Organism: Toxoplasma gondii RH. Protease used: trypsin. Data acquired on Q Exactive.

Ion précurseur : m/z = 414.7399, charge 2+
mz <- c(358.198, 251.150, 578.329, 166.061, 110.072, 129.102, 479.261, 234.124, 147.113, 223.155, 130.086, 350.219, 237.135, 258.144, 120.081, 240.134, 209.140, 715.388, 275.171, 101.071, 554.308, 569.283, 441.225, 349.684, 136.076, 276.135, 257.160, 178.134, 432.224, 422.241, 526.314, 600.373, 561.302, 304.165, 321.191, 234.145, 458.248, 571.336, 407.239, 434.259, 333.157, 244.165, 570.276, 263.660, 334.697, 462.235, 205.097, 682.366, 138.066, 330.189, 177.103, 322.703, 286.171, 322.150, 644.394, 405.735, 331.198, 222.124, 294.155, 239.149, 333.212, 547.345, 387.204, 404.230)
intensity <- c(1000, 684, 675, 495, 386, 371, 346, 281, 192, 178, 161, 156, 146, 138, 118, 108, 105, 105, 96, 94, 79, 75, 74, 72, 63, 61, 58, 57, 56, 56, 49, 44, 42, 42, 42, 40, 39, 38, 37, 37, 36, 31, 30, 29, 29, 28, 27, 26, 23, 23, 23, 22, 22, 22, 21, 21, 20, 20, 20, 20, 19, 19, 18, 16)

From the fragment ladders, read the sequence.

For the precursor at m/z 414.7399 in charge state 2+, the neutral mass is 827.465 Da.

Starting from water plus a proton (19.018), the y series reads from the C-terminus:
y1 147.113: +128.095 = K
y2 275.171: +128.058 = Q
y3 422.241: +147.070 = F
y4 479.261: +57.020 = G
y5 578.329: +99.068 = V
y6 715.388: +137.059 = H
Going from the last y ion to the whole peptide (MH+): 113.08 = L/I

b series, N-terminal end first, starting from the mass of a proton (1.007):
b2 251.150: +250.143 = a gap (could be H + L/I, in either order)
b3 350.219: +99.069 = V
b4 407.239: +57.020 = G
b5 554.308: +147.069 = F
b6 682.366: +128.058 = Q
What remains between the final b ion and the whole peptide (MH+, less water)? 128.10 = K

Calculated mass 827.465 Da; matched peptide IHVGFQK. Caveat: nothing in these steps tells L from I.

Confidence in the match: 0.99
Labelled peaks:
m/z 358.198: y6++
m/z 251.150: b2
m/z 578.329: y5
m/z 110.072: Imm-H
m/z 129.102: y1-H2O
m/z 479.261: y4
m/z 147.113: y1
m/z 223.155: a2
m/z 130.086: y1-NH3
m/z 350.219: b3
m/z 237.135: int. HV
m/z 258.144: y2-NH3
m/z 120.081: Imm-F
m/z 240.134: y4++
m/z 209.140: int. HV-CO
m/z 715.388: y6
m/z 275.171: y2
m/z 101.071: Imm-Q
m/z 554.308: b5
m/z 441.225: int. HVGF
m/z 349.684: y6-NH3++
m/z 276.135: int. FQ
m/z 257.160: y2-H2O
m/z 432.224: int. VGFQ
m/z 422.241: y3
m/z 526.314: a5
m/z 561.302: y5-NH3
m/z 304.165: int. VGF
m/z 407.239: b4
m/z 333.157: int. GFQ
m/z 462.235: y4-NH3
m/z 205.097: int. GF
m/z 682.366: b6
m/z 177.103: int. GF-CO
m/z 405.735: precursor-H2O++
m/z 294.155: int. HVG
m/z 404.230: y3-H2O